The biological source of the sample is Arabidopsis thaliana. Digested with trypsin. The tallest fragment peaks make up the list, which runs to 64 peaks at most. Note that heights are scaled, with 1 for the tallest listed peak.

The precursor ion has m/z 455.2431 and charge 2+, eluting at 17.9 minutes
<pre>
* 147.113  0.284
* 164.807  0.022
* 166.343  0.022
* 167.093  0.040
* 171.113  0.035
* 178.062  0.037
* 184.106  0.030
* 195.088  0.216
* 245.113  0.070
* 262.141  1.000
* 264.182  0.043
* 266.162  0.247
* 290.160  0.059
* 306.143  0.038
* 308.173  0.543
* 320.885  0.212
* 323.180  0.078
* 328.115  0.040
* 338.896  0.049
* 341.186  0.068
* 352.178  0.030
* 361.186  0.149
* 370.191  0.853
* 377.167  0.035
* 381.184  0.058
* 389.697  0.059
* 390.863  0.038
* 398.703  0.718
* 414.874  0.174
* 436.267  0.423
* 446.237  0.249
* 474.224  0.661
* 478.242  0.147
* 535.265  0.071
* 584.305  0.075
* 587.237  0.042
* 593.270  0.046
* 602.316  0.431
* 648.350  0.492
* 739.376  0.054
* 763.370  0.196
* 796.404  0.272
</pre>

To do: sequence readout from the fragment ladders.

In neutral form, the 2+ precursor at m/z 455.2431 has a mass of 908.472 Da.

Beginning at water plus a proton (19.018), read the y ions from the C-terminus:
y1 147.113: +128.095 = K
y2 262.141: +115.028 = D
y3 377.167: +115.026 = D
y4 474.224: +97.057 = P
y5 602.316: +128.092 = K
y6 739.376: +137.060 = H
y7 796.404: +57.028 = G
Step from the final y ion to the whole peptide (MH+): 113.07 = L/I

With a proton (1.007) as the starting point, the b ladder from the N-terminus reads:
b2 171.113: +170.106 = possibly A + V, or G + L/I (order not shown)
b3 308.173: +137.060 = H
b4 436.267: +128.094 = K
b6 648.350: +212.083 = possibly D + P (order not shown)
b7 763.370: +115.020 = D
The gap from the last b ion to the whole peptide (MH+, less water) is 128.10, which corresponds to K

Match = LGHKPDDK, mass (calc.) = 908.472 Da. These steps cannot tell L from I.

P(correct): 0.99
Identified fragments:
262.14	y(2)
370.19	y(6)(2+)
398.70	y(7)(2+)
474.22	y(4)
308.17	b(3)
648.35	b(6)
602.32	y(5)
436.27	b(4)
147.11	y(1)
796.40	y(7)
446.24	parent-H2O(2+)
266.16	internal HK
195.09	internal GH
763.37	b(7)
361.19	y(6)-H2O(2+)
478.24	internal HKPD
584.31	y(5)-H2O
245.11	y(2)-NH3
341.19	internal KPD
290.16	b(3)-H2O
389.70	y(7)-H2O(2+)
739.38	y(6)
167.09	internal GH-CO
328.12	internal PDD
171.11	b(2)
377.17	y(3)